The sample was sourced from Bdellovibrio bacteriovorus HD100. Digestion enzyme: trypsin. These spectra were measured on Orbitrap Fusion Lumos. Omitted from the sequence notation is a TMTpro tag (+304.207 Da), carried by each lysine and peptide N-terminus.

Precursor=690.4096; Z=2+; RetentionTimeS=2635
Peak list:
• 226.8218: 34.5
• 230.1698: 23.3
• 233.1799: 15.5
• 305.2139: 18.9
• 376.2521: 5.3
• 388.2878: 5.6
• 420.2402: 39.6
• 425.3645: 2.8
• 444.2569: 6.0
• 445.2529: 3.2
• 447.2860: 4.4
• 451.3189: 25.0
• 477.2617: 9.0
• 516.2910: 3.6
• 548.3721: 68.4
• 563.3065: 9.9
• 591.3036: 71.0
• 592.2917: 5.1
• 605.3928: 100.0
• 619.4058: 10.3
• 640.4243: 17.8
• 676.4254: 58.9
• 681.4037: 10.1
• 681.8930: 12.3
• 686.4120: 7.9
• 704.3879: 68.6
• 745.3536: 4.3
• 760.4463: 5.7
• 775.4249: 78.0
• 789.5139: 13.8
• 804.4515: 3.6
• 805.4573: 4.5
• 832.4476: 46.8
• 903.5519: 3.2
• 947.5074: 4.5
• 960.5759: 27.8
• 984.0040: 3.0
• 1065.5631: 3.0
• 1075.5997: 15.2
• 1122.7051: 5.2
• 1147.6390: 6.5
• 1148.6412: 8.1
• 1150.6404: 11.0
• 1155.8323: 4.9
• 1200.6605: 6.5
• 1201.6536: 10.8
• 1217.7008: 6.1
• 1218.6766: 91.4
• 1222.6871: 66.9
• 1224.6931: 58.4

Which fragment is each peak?
451.3189 (y1), 548.3721 (y2), 605.3928 (y3), 676.4254 (y4), 789.5139 (y5), 903.5519 (y6), 960.5759 (y7), 420.2402 (b1), 477.2617 (b2), 591.3036 (b3), 704.3879 (b4), 775.4249 (b5), 832.4476 (b6), 563.3065 (a3), 804.4515 (a6), 681.4037 (prec-H2O++), 681.8930 (prec-NH3++), 305.2139 (whole tag)

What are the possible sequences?
DGNIAGPK (0.99)

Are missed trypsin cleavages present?
None.

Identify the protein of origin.
DNA repair protein RadA (radA, Q6MJQ7), residues 226 to 233.

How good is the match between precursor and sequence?
Against the calculated m/z of 690.4106, the error is -1.4 ppm.